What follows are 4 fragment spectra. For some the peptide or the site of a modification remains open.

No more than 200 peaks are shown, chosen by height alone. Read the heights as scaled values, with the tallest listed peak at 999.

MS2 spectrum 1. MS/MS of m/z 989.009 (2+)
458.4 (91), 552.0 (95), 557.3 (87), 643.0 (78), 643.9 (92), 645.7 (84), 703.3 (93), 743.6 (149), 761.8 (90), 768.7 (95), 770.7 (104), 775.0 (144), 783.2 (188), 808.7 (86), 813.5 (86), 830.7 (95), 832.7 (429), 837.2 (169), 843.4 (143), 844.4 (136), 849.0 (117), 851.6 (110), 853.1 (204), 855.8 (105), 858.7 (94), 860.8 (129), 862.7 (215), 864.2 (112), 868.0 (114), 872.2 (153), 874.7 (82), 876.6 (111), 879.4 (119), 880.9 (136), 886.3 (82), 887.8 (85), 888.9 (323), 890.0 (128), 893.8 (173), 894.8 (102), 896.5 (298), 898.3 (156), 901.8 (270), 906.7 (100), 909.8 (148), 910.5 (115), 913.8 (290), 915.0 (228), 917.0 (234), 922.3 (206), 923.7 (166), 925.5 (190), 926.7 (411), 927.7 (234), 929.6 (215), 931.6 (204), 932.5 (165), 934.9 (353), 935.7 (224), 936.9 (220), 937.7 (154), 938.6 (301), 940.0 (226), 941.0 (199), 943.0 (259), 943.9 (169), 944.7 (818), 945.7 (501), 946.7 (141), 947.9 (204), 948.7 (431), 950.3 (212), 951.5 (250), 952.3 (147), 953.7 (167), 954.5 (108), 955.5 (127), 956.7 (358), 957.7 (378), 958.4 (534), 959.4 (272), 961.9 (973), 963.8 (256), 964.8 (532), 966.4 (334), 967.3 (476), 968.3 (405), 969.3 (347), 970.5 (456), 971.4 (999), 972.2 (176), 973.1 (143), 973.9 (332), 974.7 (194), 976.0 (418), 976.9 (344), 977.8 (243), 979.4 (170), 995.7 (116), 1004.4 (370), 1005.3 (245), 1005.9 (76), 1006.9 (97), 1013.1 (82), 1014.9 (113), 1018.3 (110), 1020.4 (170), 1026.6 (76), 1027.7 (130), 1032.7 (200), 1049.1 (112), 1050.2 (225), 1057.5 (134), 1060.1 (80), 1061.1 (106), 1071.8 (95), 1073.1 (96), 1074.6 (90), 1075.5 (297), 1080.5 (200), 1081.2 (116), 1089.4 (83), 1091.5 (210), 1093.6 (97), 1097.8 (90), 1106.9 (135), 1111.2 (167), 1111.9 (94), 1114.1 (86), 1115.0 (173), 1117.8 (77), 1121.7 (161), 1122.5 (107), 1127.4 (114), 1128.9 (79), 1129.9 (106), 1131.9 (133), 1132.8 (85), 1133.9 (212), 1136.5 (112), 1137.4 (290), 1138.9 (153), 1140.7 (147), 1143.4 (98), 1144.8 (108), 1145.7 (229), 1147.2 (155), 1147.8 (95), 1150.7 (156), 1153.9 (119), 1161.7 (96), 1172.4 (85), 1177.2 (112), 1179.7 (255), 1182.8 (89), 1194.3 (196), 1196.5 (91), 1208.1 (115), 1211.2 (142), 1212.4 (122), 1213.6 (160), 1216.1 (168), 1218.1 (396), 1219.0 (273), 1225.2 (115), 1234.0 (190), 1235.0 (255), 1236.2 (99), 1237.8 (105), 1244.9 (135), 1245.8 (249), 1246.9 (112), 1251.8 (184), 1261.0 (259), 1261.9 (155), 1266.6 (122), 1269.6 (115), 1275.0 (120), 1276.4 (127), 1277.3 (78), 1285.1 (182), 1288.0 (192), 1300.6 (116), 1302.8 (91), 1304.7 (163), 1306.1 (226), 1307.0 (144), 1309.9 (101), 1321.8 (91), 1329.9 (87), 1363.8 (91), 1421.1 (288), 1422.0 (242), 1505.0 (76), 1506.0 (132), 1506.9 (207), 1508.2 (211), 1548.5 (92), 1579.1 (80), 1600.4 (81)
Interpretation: TVLDKDATEGN[Deamidated]ALTETGIK
Certainty: possible
Neutral mass: 1976.003 Da
Fragment ions: 832.7 (y8), 938.6 (y18^2), 1145.7 (b11), 1133.9 (y11), 743.6 (b7), 1329.9 (b13), 1128.9 (b11-NH3), 1117.8 (a11)

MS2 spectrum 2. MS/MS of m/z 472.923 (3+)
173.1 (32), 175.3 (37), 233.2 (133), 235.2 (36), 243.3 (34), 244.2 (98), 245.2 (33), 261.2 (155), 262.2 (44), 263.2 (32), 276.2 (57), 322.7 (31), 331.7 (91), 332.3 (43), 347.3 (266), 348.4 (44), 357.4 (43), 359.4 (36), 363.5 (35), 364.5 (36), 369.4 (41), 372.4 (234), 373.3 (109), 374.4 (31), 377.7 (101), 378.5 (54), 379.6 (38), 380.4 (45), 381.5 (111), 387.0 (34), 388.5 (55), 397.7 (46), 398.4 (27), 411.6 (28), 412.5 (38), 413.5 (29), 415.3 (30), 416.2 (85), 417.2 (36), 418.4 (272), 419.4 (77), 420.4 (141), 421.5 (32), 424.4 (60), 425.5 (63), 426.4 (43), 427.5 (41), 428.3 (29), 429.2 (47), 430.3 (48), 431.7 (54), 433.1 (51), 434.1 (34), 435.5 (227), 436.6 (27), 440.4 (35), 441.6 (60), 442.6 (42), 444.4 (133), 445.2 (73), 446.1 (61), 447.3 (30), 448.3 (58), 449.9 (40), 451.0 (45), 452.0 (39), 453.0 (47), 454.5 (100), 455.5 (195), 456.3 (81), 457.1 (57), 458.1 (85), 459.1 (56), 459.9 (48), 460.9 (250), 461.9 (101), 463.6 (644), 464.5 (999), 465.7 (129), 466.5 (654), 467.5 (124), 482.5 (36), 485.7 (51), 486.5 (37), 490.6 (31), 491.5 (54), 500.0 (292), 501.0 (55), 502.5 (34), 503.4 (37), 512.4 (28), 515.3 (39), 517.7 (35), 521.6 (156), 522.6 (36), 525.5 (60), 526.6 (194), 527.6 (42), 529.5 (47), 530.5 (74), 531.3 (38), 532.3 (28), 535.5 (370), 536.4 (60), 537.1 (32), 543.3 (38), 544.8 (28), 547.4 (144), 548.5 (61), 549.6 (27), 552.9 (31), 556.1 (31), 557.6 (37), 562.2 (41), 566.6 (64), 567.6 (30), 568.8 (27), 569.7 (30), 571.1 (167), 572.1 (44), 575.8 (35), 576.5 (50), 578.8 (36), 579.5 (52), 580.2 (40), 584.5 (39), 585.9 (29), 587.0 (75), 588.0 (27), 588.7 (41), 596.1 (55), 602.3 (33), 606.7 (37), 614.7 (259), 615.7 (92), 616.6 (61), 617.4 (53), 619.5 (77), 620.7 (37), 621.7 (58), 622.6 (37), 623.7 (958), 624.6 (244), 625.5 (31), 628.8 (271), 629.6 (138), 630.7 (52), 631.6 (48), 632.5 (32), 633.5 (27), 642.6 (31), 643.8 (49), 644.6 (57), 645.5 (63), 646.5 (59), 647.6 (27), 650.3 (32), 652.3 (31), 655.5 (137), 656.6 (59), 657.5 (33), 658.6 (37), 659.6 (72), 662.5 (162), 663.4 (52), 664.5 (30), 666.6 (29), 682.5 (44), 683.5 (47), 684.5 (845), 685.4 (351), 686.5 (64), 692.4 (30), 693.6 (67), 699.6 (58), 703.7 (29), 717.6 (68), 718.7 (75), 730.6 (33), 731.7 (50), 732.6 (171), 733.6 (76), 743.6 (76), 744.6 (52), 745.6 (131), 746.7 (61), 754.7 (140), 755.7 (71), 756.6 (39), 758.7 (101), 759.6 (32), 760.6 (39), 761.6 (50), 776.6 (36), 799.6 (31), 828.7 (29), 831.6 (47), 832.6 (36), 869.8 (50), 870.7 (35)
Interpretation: GINKLEVDEAATR as its M+1 isotope
Certainty: confident
Theoretical neutral mass: 1414.7416 Da
Share of listed intensity explained: 21%
Neutral mass: 1415.747 Da (M+1 peak)
Residues whose order the peaks leave open: G1-I2, N3-E6
Fragment ions: 623.7 (y11^2), 535.5 (b10^2), 500.0 (b9^2), 418.4 (y4), 347.3 (y3), 435.5 (b8^2), 571.1 (b11^2), 662.5 (y6), 547.4 (y5), 754.7 (b7), 655.5 (b6), 381.5 (y7^2), 331.7 (y6^2), 419.4 (y4 isotope), 755.7 (b7 isotope), 548.5 (y5 isotope), 656.6 (b6 isotope), 276.2 (y2), 663.4 (y6 isotope), 175.3 (y1)

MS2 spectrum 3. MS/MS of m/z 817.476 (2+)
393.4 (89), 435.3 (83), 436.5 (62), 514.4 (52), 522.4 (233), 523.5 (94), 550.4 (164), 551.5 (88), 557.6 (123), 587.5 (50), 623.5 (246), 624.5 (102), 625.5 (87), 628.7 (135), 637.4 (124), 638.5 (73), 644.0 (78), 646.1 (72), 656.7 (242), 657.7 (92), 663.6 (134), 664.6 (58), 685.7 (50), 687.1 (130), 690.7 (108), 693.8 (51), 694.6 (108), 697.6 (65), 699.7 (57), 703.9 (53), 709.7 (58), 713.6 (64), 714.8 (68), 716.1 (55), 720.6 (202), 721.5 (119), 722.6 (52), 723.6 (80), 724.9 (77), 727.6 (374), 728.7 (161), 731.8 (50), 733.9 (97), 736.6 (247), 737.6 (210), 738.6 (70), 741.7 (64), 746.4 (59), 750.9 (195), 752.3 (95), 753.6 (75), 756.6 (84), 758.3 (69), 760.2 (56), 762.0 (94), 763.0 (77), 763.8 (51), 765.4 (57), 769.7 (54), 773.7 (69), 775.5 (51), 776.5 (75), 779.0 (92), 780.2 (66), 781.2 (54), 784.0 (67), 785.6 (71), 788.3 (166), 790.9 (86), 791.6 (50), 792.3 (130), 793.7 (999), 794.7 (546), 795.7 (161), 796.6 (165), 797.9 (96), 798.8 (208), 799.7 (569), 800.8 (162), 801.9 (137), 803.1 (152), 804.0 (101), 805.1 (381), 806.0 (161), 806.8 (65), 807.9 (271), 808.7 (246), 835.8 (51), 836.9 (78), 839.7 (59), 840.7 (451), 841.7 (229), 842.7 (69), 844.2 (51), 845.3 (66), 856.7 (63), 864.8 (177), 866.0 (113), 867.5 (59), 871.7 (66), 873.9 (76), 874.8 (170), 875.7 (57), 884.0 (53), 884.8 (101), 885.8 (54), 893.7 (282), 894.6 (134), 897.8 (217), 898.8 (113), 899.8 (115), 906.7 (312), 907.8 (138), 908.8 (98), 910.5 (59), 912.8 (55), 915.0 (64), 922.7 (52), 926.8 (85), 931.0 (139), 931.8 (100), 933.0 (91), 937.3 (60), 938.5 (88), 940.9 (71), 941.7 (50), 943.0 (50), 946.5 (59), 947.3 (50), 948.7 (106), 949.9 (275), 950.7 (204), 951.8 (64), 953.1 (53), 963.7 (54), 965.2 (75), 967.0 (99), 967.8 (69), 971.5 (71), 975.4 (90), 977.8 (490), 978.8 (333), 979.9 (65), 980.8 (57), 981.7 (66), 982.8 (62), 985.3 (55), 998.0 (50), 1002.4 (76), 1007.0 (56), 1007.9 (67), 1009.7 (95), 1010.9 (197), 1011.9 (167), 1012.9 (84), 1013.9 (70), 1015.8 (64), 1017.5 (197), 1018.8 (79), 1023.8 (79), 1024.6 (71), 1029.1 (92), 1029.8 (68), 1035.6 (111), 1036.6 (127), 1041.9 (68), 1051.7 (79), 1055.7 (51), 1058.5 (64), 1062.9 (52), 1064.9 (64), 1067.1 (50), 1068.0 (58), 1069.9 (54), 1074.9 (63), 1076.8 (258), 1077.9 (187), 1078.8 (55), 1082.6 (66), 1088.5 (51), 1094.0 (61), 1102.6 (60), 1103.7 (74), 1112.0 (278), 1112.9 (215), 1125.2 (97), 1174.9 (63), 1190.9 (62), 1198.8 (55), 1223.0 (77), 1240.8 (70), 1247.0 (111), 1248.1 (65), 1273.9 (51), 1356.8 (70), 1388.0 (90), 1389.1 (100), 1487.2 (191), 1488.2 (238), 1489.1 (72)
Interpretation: AAMLGLVALGITEFVK as its M+1 isotope
Certainty: confident
Theoretical neutral mass: 1631.9321 Da
Share of listed intensity explained: 29%
Neutral mass: 1632.937 Da (M+1 peak)
Residues whose order the peaks leave open: A1-L4, G5-L6, V15-K16
Fragment ions: 793.7 (y7), 794.7 (y7 isotope), 977.8 (y9), 840.7 (b9), 727.6 (b8), 978.8 (y9 isotope), 906.7 (y8), 1076.8 (y10), 736.6 (y6), 623.5 (y5), 656.7 (b7), 522.4 (y4), 841.7 (b9 isotope), 897.8 (b10), 1077.9 (y10 isotope), 728.7 (b8 isotope), 907.8 (y8 isotope), 628.7 (a7), 557.6 (b6), 898.8 (b10 isotope), 1247.0 (y12), 624.5 (y5 isotope), 523.5 (y4 isotope), 657.7 (b7 isotope), 1388.0 (b14), 393.4 (y3), 1223.0 (b13-H2O), 1240.8 (b13), 1248.1 (y12 isotope), 709.7 (b8-H2O)

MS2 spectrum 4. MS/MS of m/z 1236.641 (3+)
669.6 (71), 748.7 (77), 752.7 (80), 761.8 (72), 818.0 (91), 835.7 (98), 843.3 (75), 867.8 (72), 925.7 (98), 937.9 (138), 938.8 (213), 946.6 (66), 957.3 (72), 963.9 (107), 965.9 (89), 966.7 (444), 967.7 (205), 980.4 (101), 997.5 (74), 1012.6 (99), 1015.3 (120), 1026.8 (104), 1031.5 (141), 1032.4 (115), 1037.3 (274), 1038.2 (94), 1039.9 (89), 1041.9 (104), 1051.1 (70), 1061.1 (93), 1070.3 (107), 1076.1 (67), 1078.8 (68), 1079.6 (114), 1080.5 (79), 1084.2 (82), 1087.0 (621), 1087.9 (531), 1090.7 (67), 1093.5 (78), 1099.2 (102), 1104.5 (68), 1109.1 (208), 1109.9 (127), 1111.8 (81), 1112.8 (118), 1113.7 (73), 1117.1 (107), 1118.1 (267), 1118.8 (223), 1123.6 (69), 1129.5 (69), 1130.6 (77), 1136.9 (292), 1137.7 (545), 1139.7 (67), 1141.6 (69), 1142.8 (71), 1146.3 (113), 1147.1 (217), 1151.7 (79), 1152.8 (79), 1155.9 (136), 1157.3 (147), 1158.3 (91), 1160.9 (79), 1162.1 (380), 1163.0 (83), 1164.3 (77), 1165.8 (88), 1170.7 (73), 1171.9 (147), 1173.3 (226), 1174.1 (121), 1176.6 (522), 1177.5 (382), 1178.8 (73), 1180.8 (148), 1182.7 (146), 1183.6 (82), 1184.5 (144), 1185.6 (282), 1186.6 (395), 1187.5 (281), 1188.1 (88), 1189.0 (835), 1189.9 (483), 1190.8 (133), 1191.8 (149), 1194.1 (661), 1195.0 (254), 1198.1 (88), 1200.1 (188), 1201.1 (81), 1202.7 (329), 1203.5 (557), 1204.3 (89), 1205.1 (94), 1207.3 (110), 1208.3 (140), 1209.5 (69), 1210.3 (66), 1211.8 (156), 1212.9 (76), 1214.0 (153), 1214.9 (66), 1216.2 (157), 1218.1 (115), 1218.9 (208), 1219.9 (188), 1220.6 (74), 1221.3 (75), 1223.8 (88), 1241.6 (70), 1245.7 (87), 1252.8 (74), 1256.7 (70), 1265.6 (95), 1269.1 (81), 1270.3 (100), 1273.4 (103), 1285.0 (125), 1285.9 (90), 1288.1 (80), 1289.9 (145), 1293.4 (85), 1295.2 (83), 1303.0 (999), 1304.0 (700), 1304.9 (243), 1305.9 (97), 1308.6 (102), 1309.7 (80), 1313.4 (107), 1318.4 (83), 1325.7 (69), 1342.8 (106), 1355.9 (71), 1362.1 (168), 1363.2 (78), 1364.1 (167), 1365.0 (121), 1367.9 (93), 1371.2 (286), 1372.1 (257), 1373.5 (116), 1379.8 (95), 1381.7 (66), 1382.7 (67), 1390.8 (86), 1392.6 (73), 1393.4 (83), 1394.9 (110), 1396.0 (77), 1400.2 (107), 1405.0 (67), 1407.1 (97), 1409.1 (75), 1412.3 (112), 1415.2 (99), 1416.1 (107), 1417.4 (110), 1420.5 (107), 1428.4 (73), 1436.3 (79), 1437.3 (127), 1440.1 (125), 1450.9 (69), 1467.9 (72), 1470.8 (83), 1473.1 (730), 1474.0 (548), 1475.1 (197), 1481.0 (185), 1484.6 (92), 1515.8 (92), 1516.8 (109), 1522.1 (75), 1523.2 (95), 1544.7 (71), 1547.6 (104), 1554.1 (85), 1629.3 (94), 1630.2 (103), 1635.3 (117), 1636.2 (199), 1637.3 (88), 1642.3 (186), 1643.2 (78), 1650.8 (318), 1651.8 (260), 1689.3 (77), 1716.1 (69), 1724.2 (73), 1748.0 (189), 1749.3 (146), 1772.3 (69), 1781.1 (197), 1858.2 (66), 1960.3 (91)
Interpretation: YVAEEFKVPAQTSAIITN[Deamidated]DGVGINPQQSAGNVFLK as its M+1 isotope
Certainty: unlikely
Lower-ranked matches: YVAEEFKVPAQTSAIITNDGVGIN[Deamidated]PQQSAGNVFLK as its M+1 isotope (unlikely); YVAEEFKVPAQTSAIITNDGVGINPQQSAGN[Deamidated]VFLK as its M+1 isotope (unlikely)
Neutral mass: 3706.901 Da (M+1 peak)
Fragment ions (best match): 1303.0 (y12), 1189.0 (y11), 1473.1 (y14), 1304.0 (y12 isotope), 1203.5 (b23^2), 1474.0 (y14 isotope), 1189.9 (y11 isotope), 966.7 (b8), 1650.8 (b32^2), 1037.3 (y20^2), 967.7 (b8 isotope), 1781.1 (b34^2), 1748.0 (b16), 1364.1 (b12 or b26-H2O^2), 963.9 (y9), 1416.1 (y13), 1630.2 (y16 isotope), 835.7 (y8), 1629.3 (y16), 1960.3 (y19), 748.7 (y7), 1522.1 (b14), 867.8 (b7), 1544.7 (b30^2), 1129.5 (y22^2), 1450.9 (b13)

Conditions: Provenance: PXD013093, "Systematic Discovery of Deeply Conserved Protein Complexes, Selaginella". Biological source: Selaginella moellendorffii. Sample conditions: run type: fraction series; material: green tissue; extract: native protein extract, size exclusion chromatography; fraction: SEC fraction 20. Digested with trypsin. Data were collected on Orbitrap Fusion Lumos. Expect fragment mass errors of up to 0.5 m/z.